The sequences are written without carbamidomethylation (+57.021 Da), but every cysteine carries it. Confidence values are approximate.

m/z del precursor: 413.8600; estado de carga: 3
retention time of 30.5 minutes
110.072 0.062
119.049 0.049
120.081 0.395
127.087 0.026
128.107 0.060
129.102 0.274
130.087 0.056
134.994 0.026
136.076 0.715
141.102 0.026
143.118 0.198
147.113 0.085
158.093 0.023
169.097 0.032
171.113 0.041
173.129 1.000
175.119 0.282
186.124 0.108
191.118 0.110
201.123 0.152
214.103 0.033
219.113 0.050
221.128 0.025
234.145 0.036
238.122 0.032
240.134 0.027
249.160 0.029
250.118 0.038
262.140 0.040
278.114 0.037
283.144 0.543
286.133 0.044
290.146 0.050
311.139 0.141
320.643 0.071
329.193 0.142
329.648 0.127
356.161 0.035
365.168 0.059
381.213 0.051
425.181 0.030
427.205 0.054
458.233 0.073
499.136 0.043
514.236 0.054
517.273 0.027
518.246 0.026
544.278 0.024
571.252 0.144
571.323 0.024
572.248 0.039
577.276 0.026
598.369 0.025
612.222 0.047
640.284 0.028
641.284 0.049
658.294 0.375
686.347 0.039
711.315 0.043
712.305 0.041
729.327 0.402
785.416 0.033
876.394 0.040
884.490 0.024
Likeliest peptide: SLYFASGSHDR (strong)
PTMs: none
Mass error: -7.9 ppm
Bond coverage: 9 of 10
Protein match: TAF5-like RNA polymerase II p300/CBP-associated factor-associated factor 65 kDa subunit 5L (TAF5L, O75529)
Position in protein: 396-406
Taxon: Homo sapiens
Assigned peaks:
175.119 → y1
290.146 → y2
427.205 → y3
214.103 → y3^2+
514.236 → y4
571.252 → y5
286.133 → y5^2+
658.294 → y6
329.648 → y6^2+
729.327 → y7
365.168 → y7^2+
876.394 → y8
201.123 → b2
158.093 → y1-17
640.284 → y6-18
320.643 → y6-18^2+
711.315 → y7-18
712.305 → y7-17
356.161 → y7-18^2+
173.129 → a2
191.118 → int FA-28
219.113 → int FA
283.144 → int YF-28
311.139 → int YF
110.072 → Imm-H
120.081 → Imm-F
136.076 → Imm-Y

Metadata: Species sampled: Homo sapiens. Fragmentation = HCD.